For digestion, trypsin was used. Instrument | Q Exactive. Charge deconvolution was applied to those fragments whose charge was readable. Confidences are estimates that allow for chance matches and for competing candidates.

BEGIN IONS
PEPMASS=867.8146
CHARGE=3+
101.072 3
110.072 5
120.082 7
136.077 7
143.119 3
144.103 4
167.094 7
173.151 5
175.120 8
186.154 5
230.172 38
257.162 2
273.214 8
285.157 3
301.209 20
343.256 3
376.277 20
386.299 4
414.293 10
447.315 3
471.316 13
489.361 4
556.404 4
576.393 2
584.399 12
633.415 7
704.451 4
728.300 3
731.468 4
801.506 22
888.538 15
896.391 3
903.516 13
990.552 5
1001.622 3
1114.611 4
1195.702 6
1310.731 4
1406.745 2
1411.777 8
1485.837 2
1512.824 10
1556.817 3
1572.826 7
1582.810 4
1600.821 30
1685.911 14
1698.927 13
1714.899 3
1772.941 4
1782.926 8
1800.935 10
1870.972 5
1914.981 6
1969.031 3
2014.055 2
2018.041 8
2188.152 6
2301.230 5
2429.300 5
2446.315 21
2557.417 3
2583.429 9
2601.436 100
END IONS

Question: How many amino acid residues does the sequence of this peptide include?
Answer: 21 amino acid residues.

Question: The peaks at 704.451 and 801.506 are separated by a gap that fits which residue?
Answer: A difference of 97.055 is observed; it matches proline (P), residue mass 97.053.

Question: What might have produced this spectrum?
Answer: (tmt)-ALGIFGDSVTTDH(cam)ISPAGSIK(tmt)
Conf.: high, 90%

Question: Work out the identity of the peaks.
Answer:
2601.436 → precursor
230.172 → whole tag
1600.821 → b13
801.506 → y6
301.209 → b1
376.277 → y1
888.538 → y7
903.516 → b7
1698.927 → y14
471.316 → b3
584.399 → b4
1512.824 → y12
1800.935 → b15
414.293 → b2
1782.926 → b15-H2O
1411.777 → y11
273.214 → a1
2018.041 → y17
633.415 → y4
120.082 → imm F
1572.826 → a13
1195.702 → y9
2188.152 → y19
110.072 → imm H
1870.972 → y16
2301.230 → y20
990.552 → b8
1582.810 → b13-H2O
731.468 → b5
556.404 → a4
704.451 → y5
489.361 → y2
1772.941 → a15
1310.731 → y10
386.299 → a2
1001.622 → y8
1969.031 → b17
576.393 → y3
1406.745 → b12

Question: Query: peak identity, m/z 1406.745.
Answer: m/z 1406.745 is identified as b12, representing the first 12 residues (ALGIFGDSVTTD), charge 1+.

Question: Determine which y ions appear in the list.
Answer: y1, y2, y3, y4, y5, y6, y7, y8, y9, y10, y11, y12, y14, y16, y17, y19 and y20.

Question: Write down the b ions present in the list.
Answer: b1, b2, b3, b4, b5, b7, b8, b12, b13, b15 and b17.